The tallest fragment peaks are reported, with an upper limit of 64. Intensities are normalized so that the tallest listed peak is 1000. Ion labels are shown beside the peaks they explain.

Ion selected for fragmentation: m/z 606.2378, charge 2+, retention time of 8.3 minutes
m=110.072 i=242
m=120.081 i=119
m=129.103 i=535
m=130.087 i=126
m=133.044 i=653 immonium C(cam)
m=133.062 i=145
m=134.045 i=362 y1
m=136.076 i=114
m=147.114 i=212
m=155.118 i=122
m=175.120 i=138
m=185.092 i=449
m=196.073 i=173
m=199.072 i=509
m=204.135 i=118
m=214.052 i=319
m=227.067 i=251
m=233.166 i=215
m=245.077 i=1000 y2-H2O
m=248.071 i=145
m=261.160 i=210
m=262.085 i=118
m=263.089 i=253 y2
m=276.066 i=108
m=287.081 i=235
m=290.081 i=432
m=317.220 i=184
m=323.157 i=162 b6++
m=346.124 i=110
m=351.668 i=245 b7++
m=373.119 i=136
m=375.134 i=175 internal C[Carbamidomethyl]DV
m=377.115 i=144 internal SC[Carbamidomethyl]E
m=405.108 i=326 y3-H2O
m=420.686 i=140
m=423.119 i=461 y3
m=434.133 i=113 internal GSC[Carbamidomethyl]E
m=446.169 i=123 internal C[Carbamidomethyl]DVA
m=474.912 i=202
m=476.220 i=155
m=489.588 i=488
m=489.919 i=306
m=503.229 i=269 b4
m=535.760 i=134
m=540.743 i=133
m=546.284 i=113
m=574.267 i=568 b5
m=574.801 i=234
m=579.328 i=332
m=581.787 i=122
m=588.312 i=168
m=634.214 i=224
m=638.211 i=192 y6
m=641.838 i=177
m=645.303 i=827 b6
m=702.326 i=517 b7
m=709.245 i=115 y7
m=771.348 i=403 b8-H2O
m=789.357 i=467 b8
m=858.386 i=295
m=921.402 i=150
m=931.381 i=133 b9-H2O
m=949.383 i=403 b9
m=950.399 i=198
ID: KC[Carbamidomethyl]DVAAGSC[Carbamidomethyl]ED [99%]
Mods: carbamidomethylation on C2 and carbamidomethylation on C9
Molecular formula: C45H74N14O21S2
Monoisotopic mass: 1210.4594 Da
Mass error: +1.3 ppm
Explained intensity: 47%
Bonds covered: 7 of 10
Source protein: Granulin a isoform X1 (grna, A0A8M3B8B0)
Protein's organism: Danio rerio
Specificity: one end was not made by the enzyme

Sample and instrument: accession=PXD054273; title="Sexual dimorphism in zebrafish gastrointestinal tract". Species of origin: Danio rerio. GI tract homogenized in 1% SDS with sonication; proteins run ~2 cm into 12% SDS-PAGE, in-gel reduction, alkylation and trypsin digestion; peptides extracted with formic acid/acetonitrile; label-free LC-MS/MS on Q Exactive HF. Sample conditions: material: gastrointestinal tract. Digestion enzyme: trypsin. Instrument used: Q Exactive HF. Fragmentation used: HCD.